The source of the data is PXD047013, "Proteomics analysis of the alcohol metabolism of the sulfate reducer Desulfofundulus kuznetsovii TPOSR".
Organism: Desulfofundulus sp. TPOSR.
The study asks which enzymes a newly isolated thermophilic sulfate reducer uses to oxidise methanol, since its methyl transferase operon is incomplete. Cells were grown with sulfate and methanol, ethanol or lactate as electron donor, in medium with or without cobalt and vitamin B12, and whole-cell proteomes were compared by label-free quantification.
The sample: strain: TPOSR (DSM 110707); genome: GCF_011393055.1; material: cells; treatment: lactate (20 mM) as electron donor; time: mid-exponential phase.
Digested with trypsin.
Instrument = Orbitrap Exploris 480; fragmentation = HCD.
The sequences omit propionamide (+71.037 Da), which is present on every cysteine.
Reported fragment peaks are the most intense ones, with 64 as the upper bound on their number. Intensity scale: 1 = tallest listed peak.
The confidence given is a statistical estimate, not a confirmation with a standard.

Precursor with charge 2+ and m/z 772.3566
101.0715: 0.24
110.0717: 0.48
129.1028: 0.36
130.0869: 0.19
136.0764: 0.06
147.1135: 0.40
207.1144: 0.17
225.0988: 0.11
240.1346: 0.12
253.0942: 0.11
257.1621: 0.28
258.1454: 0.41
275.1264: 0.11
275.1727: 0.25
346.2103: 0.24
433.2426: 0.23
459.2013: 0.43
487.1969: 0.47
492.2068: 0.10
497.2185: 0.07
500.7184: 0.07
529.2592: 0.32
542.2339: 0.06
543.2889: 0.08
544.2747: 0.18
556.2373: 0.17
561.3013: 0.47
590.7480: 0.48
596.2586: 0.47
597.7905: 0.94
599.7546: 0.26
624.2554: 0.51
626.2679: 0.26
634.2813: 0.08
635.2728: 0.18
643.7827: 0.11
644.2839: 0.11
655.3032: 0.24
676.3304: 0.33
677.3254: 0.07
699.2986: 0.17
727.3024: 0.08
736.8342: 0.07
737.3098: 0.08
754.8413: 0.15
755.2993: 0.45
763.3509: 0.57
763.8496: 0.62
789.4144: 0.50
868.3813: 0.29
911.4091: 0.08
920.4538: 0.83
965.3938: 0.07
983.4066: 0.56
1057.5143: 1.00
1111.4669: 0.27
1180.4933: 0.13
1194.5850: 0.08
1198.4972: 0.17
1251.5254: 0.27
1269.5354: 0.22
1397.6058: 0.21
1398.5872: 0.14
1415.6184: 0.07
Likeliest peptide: AYDHHMLDQSAQK
Posterior probability: 99%
Chemical formula: C65H98N20O22S; Mass error: +6.6 ppm; Share of listed intensity explained: 93%; Cleavages seen: 12 of 12; Neutral mass: 1542.699 Da; Order taken from the database: none
Fragment ions: 147.1135 -> y1; 275.1727 -> y2; 346.2103 -> y3; 433.2426 -> y4; 561.3013 -> y5; 676.3304 -> y6; 789.4144 -> y7; 920.4538 -> y8; 1057.5143 -> y9; 529.2592 -> y9++; 597.7905 -> y10++; 655.3032 -> y11++; 736.8342 -> y12++; 487.1969 -> b4; 624.2554 -> b5; 755.2993 -> b6; 868.3813 -> b7; 983.4066 -> b8; 492.2068 -> b8++; 1111.4669 -> b9; 556.2373 -> b9++; 1198.4972 -> b10; 599.7546 -> b10++; 1269.5354 -> b11; 635.2728 -> b11++; 1397.6058 -> b12; 699.2986 -> b12++; 129.1028 -> y1-H2O; 130.0869 -> y1-NH3; 257.1621 -> y2-H2O; 258.1454 -> y2-NH3; 543.2889 -> y5-H2O; 544.2747 -> y5-NH3; 965.3938 -> b8-H2O; 1180.4933 -> b10-H2O; 590.7480 -> b10-H2O++; 1251.5254 -> b11-H2O; 626.2679 -> b11-H2O++; 207.1144 -> a2; 459.2013 -> a4; 596.2586 -> a5; 727.3024 -> a6; 763.3509 -> prec-H2O++; 225.0988 -> internal-DH-CO; 253.0942 -> internal-DH; 275.1264 -> internal-HH; 497.2185 -> internal-HMLD; 101.0715 -> immonium Q; 110.0717 -> immonium H; 136.0764 -> immonium Y; 763.8496 -> prec-H2O++ isotope